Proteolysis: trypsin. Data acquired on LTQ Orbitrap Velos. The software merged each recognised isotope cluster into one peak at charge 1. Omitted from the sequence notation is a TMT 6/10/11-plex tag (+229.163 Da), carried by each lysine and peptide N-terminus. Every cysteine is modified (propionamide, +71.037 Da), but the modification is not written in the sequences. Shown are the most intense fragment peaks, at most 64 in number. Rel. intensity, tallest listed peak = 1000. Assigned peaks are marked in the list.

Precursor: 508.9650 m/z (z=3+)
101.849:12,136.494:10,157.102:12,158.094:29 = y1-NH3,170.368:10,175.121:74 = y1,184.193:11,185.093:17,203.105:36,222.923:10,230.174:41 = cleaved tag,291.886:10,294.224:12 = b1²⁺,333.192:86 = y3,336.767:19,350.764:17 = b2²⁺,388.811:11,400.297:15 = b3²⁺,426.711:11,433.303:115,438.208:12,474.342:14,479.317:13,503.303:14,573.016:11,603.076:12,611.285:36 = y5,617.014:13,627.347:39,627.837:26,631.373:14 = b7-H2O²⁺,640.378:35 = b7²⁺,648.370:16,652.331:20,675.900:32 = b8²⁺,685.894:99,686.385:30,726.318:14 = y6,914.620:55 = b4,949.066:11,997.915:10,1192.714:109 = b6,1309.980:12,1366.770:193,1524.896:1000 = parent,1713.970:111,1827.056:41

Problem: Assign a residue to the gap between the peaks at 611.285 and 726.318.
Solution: Delta = 115.033; match: aspartate (D) (residue mass 115.027).

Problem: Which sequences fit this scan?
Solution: KLVDYDSAR (prob. 0.99)